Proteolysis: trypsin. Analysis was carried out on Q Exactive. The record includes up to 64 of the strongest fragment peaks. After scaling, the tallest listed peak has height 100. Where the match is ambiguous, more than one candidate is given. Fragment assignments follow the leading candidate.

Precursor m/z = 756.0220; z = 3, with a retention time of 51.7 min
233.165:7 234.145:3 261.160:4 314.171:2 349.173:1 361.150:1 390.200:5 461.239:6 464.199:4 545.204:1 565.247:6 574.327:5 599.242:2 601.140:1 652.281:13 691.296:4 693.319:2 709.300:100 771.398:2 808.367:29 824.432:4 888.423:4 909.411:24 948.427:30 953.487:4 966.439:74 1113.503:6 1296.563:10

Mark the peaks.
* 233.17 = a2
* 234.15 = y2
* 261.16 = b2
* 314.17 = int(LEA)
* 349.17 = y3
* 390.20 = b3
* 461.24 = b4
* 464.20 = y4
* 565.25 = y5
* 574.33 = b5
* 652.28 = y6
* 691.30 = y7-18
* 709.30 = y7
* 771.40 = b7-18
* 808.37 = y8
* 909.41 = y9
* 948.43 = y10-18
* 966.44 = y10
* 1113.50 = y11
* 1296.56 = y13-18

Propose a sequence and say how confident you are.
FLEALQSYSNFGTVGSTDDSK - firm

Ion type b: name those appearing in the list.
b2, b3, b4 and b5.

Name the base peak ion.
It is y7 at m/z 709.300: the last 7 residues (GSTDDSK), charge 1+.

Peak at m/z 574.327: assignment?
You are looking at b5 at m/z 574.327, which corresponds to the first 5 residues (FLEAL), charge 1+.